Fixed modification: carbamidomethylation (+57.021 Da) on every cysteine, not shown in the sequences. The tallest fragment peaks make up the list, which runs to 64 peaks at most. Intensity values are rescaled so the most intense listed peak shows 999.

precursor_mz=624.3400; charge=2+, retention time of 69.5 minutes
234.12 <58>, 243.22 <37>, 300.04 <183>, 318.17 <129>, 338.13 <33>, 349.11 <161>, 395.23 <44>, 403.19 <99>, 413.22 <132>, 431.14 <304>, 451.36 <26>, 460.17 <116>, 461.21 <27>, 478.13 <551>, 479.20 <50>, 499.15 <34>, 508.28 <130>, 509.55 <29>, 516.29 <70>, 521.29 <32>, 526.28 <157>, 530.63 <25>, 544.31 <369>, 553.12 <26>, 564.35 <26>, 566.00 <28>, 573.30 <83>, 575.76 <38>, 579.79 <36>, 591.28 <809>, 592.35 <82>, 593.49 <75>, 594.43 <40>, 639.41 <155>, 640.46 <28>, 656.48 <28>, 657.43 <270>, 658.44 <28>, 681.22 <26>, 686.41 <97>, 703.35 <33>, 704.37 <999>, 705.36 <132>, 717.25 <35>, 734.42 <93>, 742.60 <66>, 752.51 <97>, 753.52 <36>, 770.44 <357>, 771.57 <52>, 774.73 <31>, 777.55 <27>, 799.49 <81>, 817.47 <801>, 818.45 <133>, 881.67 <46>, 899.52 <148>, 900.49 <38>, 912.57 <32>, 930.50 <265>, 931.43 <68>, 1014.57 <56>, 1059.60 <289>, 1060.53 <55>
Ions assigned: y2 (234.12) | y3 (349.11) | y4 (478.13) | y5 (591.28) | y6 (704.37) | y7 (817.47) | y8 (930.50) | y9 (1059.60) | b3 (318.17) | b4 (431.14) | b5 (544.31) | b6 (657.43) | b7 (770.44) | b8 (899.52) | b9 (1014.57) | y4-H2O (460.17) | y5-H2O (573.30) | y6-H2O (686.41) | y7-H2O (799.49) | y8-H2O (912.57) | b3-H2O (300.04) | b4-H2O (413.22) | b5-H2O (526.28) | b6-H2O (639.41) | b7-H2O (752.51) | a4 (403.19) | a5 (516.29) | y4 M+1 (479.20) | y5 M+1 (592.35) | b6-H2O M+1 (640.46) | b6 M+1 (658.44) | y6 M+1 (705.36) | b7-H2O M+1 (753.52) | b7 M+1 (771.57) | y7 M+1 (818.45) | b8 M+1 (900.49) | y8 M+1 (931.43) | y9 M+1 (1060.53)
What it could be: {"STEIILLEDSK": 0.99}
Mods: none | Molecular formula: C54H94N12O21 | Monoisotopic mass: 1246.6656 Da | Precursor error: -0.2 ppm | Matched intensity: 88% | Bonds covered: 8 of 10 | From protein: P110 membrane protein (p110, Q600G1) | Residues: 1239-1249 | Precursor neutral mass: 1246.665 Da | Residues whose order the peaks leave open: S1-T2, S10-K11

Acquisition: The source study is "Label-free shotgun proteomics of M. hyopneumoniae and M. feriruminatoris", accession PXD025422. The study's record names Mesomycoplasma hyopneumoniae 232 and Mycoplasma feriruminatoris. The digesting enzyme was trypsin. The fragmentation method was CID, and the measurements were made on LTQ Orbitrap Velos. Fragment m/z values are accurate only to about 0.5.